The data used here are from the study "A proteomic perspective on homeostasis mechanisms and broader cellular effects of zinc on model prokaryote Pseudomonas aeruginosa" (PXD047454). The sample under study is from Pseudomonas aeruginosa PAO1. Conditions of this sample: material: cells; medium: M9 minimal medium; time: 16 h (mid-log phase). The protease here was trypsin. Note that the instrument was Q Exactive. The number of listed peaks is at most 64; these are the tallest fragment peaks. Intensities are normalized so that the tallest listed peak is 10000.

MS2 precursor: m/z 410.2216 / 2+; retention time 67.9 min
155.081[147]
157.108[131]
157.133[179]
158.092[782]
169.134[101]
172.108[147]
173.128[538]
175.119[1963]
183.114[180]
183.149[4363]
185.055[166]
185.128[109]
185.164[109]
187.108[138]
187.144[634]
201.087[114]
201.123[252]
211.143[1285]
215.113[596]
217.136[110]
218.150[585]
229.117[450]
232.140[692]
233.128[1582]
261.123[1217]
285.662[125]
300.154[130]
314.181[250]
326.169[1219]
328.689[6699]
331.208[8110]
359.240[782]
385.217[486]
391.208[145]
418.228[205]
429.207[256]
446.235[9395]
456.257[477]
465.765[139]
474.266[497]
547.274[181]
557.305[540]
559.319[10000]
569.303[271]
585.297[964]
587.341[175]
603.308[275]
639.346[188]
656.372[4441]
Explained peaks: y_5 (559.319) | y_4 (446.235) | y_3 (331.208) | y_6^2 (328.689) | y_6 (656.372) | int(PL-28) (183.149) | y_1 (175.119) | a_2 (233.128) | int(PL) (211.143) | int(PLD) (326.169) | b_2 (261.123) | y_1-17 (158.092) | y_2 (232.140) | y_2-17 (215.113) | int(LD) (229.117) | y_4-17 (429.207) | int(LD-28) (201.123) | y_3-17 (314.181) | y_6-17 (639.346) | y_1-18 (157.108)
Hits:
1. YPLDVGR	99%
Modified residues: none; Molecular formula: C37H58N10O11; Precursor mass error: -0.0 ppm; Source protein: Probable aldehyde dehydrogenase (PA2378, Q9I1A1); Protein positions: 593-599; Neutral mass: 818.429 Da